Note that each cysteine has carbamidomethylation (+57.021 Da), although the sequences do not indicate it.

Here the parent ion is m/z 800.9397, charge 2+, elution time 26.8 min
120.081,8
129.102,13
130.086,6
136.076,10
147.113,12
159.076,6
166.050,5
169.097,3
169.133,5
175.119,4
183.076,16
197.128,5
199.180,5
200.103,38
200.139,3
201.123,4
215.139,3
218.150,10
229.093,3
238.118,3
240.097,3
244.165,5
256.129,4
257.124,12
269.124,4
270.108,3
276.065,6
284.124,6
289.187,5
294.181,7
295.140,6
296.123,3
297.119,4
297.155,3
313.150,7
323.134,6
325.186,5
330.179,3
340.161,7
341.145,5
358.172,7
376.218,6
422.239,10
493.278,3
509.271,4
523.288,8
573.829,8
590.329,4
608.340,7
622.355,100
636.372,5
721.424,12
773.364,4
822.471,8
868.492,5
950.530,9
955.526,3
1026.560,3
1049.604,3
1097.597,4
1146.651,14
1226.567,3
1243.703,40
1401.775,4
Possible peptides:
#1 AQGTPPVQSVIFSAAK [99%]
Modifications: none
Calculated monoisotopic mass: 1599.8621 Da
Mass error: +1.7 ppm
Explained intensity: 77%
Bonds covered: 13 of 15
Observed mass: 1599.865 Da
Stretches of unproven order: A1-Q2, S9-V10
What each peak is: {"120.08": "imm F", "129.10": "y(1)-H2O", "130.09": "y(1)-NH3", "147.11": "y(1)", "159.08": "int(GT)", "169.13": "int(PV-CO)", "183.08": "b(2)-NH3", "197.13": "int(PV)", "200.10": "b(2)", "200.14": "y(2)-H2O", "201.12": "y(2)-NH3", "218.15": "y(2)", "238.12": "int(GTP-H2O)", "240.10": "b(3)-NH3", "256.13": "int(GTP)", "257.12": "b(3)", "289.19": "y(3)", "294.18": "int(PPV)", "325.19": "int(PVQ)", "330.18": "a(4)", "340.16": "b(4)-H2O", "341.15": "b(4)-NH3", "358.17": "b(4)", "376.22": "y(4)", "422.24": "int(PPVQ)", "509.27": "int(PPVQS)", "523.29": "y(5)", "573.83": "y(11)^2", "608.34": "int(PPVQSV)", "622.36": "y(12)^2", "636.37": "y(6)", "822.47": "y(8)", "950.53": "y(9)", "1049.60": "y(10)", "1146.65": "y(11)", "1243.70": "y(12)", "1401.78": "y(14)"}

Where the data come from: Proteolytic enzyme: trypsin. Setup: Q Exactive, HCD.